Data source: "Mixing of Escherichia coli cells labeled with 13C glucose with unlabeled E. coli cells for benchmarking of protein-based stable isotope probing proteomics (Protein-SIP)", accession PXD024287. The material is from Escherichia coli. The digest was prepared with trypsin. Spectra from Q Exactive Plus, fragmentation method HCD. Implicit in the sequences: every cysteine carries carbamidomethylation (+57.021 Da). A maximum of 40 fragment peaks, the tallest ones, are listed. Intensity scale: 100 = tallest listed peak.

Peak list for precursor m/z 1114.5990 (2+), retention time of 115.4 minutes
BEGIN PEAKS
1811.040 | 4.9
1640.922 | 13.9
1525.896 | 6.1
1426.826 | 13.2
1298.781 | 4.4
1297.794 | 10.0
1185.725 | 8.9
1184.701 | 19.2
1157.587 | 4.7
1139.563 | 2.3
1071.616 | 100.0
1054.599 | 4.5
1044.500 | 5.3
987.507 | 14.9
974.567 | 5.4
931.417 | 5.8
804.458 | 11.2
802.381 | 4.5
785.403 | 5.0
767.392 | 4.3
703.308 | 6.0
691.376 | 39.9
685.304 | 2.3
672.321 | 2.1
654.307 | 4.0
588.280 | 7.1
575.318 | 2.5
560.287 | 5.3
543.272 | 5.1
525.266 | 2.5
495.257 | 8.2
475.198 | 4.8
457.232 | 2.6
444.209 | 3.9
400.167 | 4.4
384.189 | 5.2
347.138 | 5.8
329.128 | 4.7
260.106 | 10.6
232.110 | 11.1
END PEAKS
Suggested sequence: CVSAGIDVEIIPGILPVSNFK, probability 99%
Calculated monoisotopic mass: 2227.1922 Da | Error: -3.9 ppm | Matched intensity: 84% | Species: Escherichia coli | Measured neutral mass: 2227.183 Da | Residues whose order the peaks leave open: C1-V2, G13-I14, P16-V17, S18-K21
Interpreted peaks:
495.257,y4
691.376,y6
804.458,y7
974.567,y9
1071.616,y10
1184.701,y11
1297.794,y12
1426.826,y13
1525.896,y14
1640.922,y15
1811.040,y17
260.106,b2
347.138,b3
475.198,b5
588.280,b6
703.308,b7
802.381,b8
931.417,b9
1044.500,b10
1157.587,b11
1054.599,y10-NH3
329.128,b3-H2O
400.167,b4-H2O
685.304,b7-H2O
1139.563,b11-H2O
232.110,a2
560.287,a6
457.232,internal IDVE